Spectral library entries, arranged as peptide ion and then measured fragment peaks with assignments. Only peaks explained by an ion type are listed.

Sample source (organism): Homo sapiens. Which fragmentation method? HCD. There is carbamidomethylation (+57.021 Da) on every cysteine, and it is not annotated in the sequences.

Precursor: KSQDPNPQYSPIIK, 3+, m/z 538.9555
129.102 24 y_1-H2O
130.086 9 y_1-NH3
136.076 14 immonium Y
147.113 17 y_1
183.149 8 internal PI-CO
198.124 10 b_2-H2O
211.143 10 internal PI
212.103 26 internal PN
226.119 43 internal PQ
260.197 19 y_2
331.124 10 internal SQD
344.191 9 b_3
384.185 9 b_7²⁺
439.704 8 b_8-NH3²⁺
441.206 9 b_4-H2O
442.194 8 b_4-NH3
459.220 66 b_4
464.762 22 y_8-NH3²⁺
470.333 33 y_4
473.274 94 y_8²⁺
556.276 8 b_5
557.366 26 y_5
653.290 25 b_6-NH3
670.315 100 b_6
720.428 79 y_6
831.462 14 y_7-NH3
848.488 24 y_7
945.540 27 y_8
Confidence: 99%

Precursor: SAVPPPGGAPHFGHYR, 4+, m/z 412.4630
110.073 34 immonium H
131.083 29 a_2
136.077 8 immonium Y
159.077 42 b_2
175.120 12 y_1
212.104 11 internal PGG
235.121 14 internal PH
258.146 17 b_3
283.143 10 internal PGGA
355.199 37 b_4
408.701 9 y_6²⁺
431.549 11 y_12³⁺
452.250 9 b_5
457.228 46 y_7²⁺
463.901 11 y_13³⁺
477.245 8 internal PPPGGA
532.264 41 y_4
549.771 44 y_10²⁺
598.292 100 y_11²⁺
646.821 33 y_12²⁺
679.337 63 y_5
816.390 15 y_6
913.445 57 y_7
Confidence: 99%

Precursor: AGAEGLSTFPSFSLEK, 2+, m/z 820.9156
120.081 18 immonium F
129.066 19 b_2
129.103 24 y_1-H2O
130.086 14 y_1-NH3
147.113 16 y_1
185.092 11 internal PS
200.103 23 b_3
201.088 20 internal AE
215.140 20 internal LE-CO
243.134 11 internal LE
258.109 23 internal GAE
258.145 11 y_2-H2O
276.156 7 y_2
329.146 12 b_4
386.166 14 b_5
471.258 20 a_6
476.273 16 y_4
499.253 8 b_6
623.335 9 y_5
661.325 8 internal PSFSLE
807.425 100 y_7
954.495 37 y_8
1055.545 31 y_9
1142.575 77 y_10
1255.667 9 y_11
1312.684 25 y_12
Confidence: 99%

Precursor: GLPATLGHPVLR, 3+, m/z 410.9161
110.072 32 immonium H
141.102 26 internal PA-CO
143.118 54 a_2
169.097 22 internal PA
175.119 20 y_1
185.164 18 internal VL-CO
213.159 7 internal VL
242.666 38 y_4²⁺
270.143 11 internal PAT
288.203 6 y_2
311.195 7 y_5²⁺
354.214 50 y_10³⁺
387.269 7 y_3
396.247 6 y_7²⁺
422.240 6 b_5-H2O
446.772 38 y_8²⁺
473.284 16 y_9-H2O²⁺
482.289 38 y_9²⁺
484.324 100 y_4
530.816 19 y_10²⁺
577.307 11 internal PATLGH
621.385 11 y_5
678.404 39 y_6
791.489 21 y_7
892.530 17 y_8
963.568 7 y_9
Confidence: 99%